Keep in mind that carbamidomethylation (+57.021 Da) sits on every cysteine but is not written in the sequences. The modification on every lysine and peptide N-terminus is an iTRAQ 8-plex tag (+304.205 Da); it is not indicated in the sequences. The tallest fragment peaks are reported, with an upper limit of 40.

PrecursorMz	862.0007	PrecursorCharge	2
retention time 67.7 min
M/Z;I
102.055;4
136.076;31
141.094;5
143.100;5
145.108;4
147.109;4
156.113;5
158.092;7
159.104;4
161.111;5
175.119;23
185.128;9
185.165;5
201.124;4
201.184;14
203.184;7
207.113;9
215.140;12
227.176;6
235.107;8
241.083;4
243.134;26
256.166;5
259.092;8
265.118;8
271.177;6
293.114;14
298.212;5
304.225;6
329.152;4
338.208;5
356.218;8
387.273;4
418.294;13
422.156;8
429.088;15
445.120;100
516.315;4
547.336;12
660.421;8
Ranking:
- LELLAAYEEVIR - 0.99
Modifications: only the fixed ones; Elemental formula: C72[13C]7H131N18[15N]O23; Theoretical neutral mass: 1721.9870 Da; Precursor error: -0.1 ppm; Matched intensity: 33%; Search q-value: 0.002; Protein match: Drebrin (Dbn1, Q07266); Residues: 11-22; Measured neutral mass: 1721.987 Da; Order not shown by the fragments: L4-E8, V10-I11
Ion assignments:
136.076  imm Y
175.119  y(1)
418.294  b(1)
547.336  b(2)
660.421  b(3)
356.218  int ELL
422.156  int YEE
158.092  y(1)-NH3
271.177  y(2)-NH3
256.166  int LAA
298.212  int LLA
338.208  int ELL-H2O
102.055  imm E
387.273  y(3)
516.315  y(4)

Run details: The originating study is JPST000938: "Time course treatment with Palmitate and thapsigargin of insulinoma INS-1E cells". Sample: Rattus rattus. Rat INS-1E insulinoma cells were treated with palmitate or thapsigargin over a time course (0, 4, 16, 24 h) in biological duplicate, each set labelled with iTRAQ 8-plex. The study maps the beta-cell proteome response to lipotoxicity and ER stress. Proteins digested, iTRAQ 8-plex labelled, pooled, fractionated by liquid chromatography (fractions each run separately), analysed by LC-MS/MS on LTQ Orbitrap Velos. The protease here was trypsin. Recorded with HCD fragmentation (instrument: LTQ Orbitrap Velos).